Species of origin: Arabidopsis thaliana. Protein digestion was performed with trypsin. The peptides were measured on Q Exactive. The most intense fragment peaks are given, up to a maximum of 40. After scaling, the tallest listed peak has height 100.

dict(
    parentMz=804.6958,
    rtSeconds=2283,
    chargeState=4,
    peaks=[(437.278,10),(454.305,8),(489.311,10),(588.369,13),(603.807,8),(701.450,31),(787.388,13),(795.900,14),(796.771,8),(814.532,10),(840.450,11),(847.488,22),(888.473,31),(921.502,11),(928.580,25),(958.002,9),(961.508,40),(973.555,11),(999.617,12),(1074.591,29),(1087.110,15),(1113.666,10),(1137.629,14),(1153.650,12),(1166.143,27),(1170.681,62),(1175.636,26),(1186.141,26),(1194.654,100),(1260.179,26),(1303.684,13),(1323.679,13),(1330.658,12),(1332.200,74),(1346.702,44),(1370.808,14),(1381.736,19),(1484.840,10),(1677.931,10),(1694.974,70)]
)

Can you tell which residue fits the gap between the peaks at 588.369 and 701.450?
The gap is 113.081, which matches leucine or isoleucine (L/I), residue mass 113.084.

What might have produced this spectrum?
* QIVLVGSMGGTNINHPLNSIGNANILVWKR - 99%

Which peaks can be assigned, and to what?
437.278 = b4-NH3, 454.305 = b4, 588.369 = y4, 701.450 = y5, 796.771 = y22^3, 814.532 = y6, 840.450 = y23^3, 888.473 = y25^3, 921.502 = y26^3, 928.580 = y7, 958.002 = b19-H2O^2, 973.555 = y17^2, 999.617 = y8, 1087.110 = y19^2, 1113.666 = y9, 1137.629 = y20^2, 1153.650 = y10-NH3, 1166.143 = y21^2, 1170.681 = y10, 1186.141 = y22-NH3^2, 1194.654 = y22^2, 1260.179 = y23^2, 1303.684 = y24^2, 1323.679 = y25-NH3^2, 1332.200 = y25^2, 1370.808 = y12, 1381.736 = y26^2, 1484.840 = y13, 1677.931 = y15-NH3, 1694.974 = y15